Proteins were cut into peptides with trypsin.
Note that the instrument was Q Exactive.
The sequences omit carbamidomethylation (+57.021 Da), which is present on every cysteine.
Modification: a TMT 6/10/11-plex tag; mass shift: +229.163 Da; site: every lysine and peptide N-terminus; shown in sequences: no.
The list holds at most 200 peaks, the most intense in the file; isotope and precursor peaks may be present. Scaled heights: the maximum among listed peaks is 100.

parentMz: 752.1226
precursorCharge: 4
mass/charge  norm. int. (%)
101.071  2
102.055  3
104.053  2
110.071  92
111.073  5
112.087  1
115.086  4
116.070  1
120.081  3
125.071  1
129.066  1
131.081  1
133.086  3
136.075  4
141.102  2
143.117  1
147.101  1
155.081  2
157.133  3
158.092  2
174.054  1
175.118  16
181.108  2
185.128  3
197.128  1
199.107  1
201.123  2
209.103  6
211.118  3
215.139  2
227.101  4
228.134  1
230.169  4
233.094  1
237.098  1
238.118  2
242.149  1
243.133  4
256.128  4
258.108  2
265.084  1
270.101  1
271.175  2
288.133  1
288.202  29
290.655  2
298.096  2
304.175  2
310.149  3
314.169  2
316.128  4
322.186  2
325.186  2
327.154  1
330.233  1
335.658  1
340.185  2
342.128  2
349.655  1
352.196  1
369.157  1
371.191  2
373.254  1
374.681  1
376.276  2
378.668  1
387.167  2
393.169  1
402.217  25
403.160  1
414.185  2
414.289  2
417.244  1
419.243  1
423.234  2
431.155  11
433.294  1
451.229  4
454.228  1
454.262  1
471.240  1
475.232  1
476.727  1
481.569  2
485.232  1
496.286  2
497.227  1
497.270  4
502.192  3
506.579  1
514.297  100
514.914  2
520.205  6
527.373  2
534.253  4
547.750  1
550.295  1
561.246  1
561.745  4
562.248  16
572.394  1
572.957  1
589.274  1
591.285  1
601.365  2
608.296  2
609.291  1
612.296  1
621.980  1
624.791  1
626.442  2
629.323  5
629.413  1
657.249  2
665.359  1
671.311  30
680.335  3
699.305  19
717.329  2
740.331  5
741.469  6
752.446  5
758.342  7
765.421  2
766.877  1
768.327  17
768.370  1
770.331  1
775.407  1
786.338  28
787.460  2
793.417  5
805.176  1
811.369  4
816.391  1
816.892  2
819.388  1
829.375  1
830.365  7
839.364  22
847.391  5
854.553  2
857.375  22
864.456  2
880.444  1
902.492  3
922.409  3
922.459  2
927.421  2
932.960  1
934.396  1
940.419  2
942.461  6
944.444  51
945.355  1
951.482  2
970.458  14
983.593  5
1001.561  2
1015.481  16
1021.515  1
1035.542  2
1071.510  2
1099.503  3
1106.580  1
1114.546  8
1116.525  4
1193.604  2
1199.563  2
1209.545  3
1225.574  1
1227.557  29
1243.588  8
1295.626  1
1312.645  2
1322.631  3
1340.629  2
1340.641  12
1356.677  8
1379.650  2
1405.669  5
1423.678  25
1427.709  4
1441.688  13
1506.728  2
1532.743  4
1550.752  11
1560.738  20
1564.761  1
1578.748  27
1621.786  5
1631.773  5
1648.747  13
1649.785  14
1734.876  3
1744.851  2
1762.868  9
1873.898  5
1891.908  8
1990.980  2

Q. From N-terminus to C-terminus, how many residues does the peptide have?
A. Peptide length = 24 residues.

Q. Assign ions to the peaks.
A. y1 175.118, y2 288.202, y3 417.244, y4 514.297, y5 629.323, y6 847.391, y7 944.444, y8 1015.481, y9 1114.546, y10 1243.588, y11 1356.677, y12 1427.709, y13 1564.761, b2 402.217, b3 562.248, b4 699.305, b5 786.338, b6 857.375, b7 970.458, b8 1099.503, b9 1227.557, b10 1340.641, b11 1441.688, b12 1578.748, b13 1649.785, b14 1762.868, b15 1891.908, b16 1990.980, y1-NH3 158.092, y2-NH3 271.175, y4-H2O 496.286, y4-NH3 497.270, y5-NH3 612.296, y6-H2O 829.375, y6-NH3 830.365, y7-NH3 927.421, y10-H2O 1225.574, b5-H2O 768.327, b6-H2O 839.364, b7-H2O++ 476.727, b9-H2O 1209.545, b10-H2O 1322.631, b11-H2O 1423.678, b12-H2O 1560.738, b13-H2O 1631.773, b13-H2O++ 816.391, b14-H2O 1744.851, b15-H2O 1873.898, a3 534.253, a4 671.311, a5 758.342, a7 942.461, a8 1071.510, a9 1199.563, a10 1312.645, a12 1550.752, a13 1621.786, a14 1734.876, internal-AI-CO 157.133, internal-HA-CO 181.108, internal-AI 185.128, internal-LT-H2O 197.128, internal-PE-CO 199.107, internal-HA 209.103, internal-LT 215.139, internal-PE 227.101, internal-QL 242.149, internal-IE 243.133, internal-EQ 258.108, internal-CH-CO 270.101, internal-PW[Dioxidation]-CO 288.133, internal-CH 298.096, internal-THA 310.149, internal-AIE 314.169, internal-PW[Dioxidation] 316.128, internal-HAI 322.186, internal-PEL 340.185, internal-DPE 342.128, internal-LTH 352.196, internal-IEQ 371.191, internal-APW[Dioxidation] 387.167, internal-LTHA 423.234, internal-PW[Dioxidation]D 431.155, internal-HAIE 451.229, internal-APW[Dioxidation]D 502.192, internal-PW[Dioxidation]DPE 657.249, internal-PW[Dioxidation]DPEL 770.331, immonium Q 101.071, immonium E 102.055, immonium H 110.071, immonium R-NH3 112.087, cleaved tag 230.169, immonium H iso1 111.073

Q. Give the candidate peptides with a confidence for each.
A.
  GDCHSAIEQLTHAIEVAPW[Dioxidation]DPELR, 90%

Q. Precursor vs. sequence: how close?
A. Error +2.0 ppm vs. calculated m/z 752.1211.

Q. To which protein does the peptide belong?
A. J domain-containing protein (NEMVEDRAFT_v1g174406, A7SUB0), residues 123 to 146.

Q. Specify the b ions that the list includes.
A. b2, b3, b4, b5, b6, b7, b8, b9, b10, b11, b12, b13, b14, b15 and b16.

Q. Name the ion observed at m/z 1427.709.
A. m/z 1427.709 is identified as y12, representing the last 12 residues (AIEVAPWDPELR), charge 1+.